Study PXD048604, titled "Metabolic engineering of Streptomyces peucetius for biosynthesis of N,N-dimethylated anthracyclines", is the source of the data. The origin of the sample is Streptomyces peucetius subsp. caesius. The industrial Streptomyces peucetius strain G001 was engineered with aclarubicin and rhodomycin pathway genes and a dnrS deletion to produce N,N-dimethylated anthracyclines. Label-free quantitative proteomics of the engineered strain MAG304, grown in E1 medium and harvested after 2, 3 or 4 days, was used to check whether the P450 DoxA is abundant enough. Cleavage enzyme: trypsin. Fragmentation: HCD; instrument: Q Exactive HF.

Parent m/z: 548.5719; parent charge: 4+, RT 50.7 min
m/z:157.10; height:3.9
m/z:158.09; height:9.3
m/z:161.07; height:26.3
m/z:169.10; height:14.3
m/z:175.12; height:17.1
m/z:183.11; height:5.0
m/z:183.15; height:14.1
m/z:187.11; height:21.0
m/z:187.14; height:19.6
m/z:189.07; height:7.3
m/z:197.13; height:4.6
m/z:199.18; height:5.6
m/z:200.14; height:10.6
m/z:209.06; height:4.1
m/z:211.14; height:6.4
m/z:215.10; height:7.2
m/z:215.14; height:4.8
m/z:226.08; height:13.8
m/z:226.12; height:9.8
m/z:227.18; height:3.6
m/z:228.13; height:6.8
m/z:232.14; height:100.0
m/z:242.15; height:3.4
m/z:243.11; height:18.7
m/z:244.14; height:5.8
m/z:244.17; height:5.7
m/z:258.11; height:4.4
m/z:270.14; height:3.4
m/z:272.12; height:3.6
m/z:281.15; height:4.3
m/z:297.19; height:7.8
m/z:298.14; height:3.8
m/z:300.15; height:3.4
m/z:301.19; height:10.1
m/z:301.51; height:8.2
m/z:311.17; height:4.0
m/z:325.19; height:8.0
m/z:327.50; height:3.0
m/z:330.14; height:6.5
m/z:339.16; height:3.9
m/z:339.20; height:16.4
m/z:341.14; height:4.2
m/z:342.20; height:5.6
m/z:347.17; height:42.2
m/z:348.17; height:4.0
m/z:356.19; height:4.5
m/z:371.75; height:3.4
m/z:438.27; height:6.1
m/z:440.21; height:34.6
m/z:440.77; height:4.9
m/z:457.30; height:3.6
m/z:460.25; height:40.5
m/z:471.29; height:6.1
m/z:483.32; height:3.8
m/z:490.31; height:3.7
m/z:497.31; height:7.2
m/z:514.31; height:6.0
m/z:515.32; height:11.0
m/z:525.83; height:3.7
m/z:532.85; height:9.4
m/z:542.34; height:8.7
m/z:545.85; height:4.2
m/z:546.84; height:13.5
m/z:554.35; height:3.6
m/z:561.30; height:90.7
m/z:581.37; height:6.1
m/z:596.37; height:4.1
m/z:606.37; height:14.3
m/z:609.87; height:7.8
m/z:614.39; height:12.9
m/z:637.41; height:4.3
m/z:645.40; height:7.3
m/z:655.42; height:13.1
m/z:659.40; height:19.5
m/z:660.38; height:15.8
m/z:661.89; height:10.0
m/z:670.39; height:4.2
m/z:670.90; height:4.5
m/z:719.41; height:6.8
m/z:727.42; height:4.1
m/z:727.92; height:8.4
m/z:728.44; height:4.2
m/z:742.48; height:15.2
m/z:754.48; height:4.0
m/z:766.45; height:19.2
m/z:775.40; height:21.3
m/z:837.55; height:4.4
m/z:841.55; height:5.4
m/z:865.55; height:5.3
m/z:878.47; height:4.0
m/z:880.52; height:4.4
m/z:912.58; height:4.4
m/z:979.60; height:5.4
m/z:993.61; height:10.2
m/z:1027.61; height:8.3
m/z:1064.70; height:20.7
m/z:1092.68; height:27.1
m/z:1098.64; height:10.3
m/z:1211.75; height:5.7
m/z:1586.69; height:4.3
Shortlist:
1. SRIGKLPIQVPAGVDVTIDGR - 0.99
Mods: none; Molecular formula: C96H167N29O29; Monoisotopic mass: 2190.2485 Da; Precursor mass error: +4.6 ppm; Matched intensity: 62%; Backbone bonds with an ion: 13 of 20; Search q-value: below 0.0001; Source protein: Large ribosomal subunit protein uL6 (rplF, A0ABY6IA43); Position in protein: 2-22; Organism: Streptomyces peucetius; Neutral mass: 2190.258 Da; Residues whose order the peaks leave open: S1-R2, I3-K5, P7-Q9, P11-G13
Peaks accounted for:
175.12	y1+
232.14	y2+
347.17	y3+
460.25	y4+
561.30	y5+
281.15	y5++
775.40	y7+
244.14	b2+
542.34	b5+
655.42	b6+
993.61	b9+
497.31	b9++
1092.68	b10+
546.84	b10++
659.40	b13++
766.45	b15++
158.09	y1-NH3+
330.14	y3-NH3+
637.41	b6-H2O+
1064.70	a10+
157.10	internal GV
169.10	internal PA
183.15	internal LP-CO
187.11	internal VD-CO
187.14	internal TI-CO
197.13	internal VP
200.14	internal QV-CO
211.14	internal LP
215.10	internal VD
215.14	internal TI
226.12	internal PAG
228.13	internal QV
272.12	internal GVD
325.19	internal QVP
339.20	internal PIQ
438.27	internal PIQV
440.21	internal PAGVD
Likely co-fragmented peptide: GMNQLADAVKVTLGPK [z=3] - b2+ 189.07, y2+ 244.17, y3+ 301.19, y5+ 515.32, y6+ 614.39, y7+ 742.48, y8+ 841.55, y9+ 912.58, y10+ 1027.61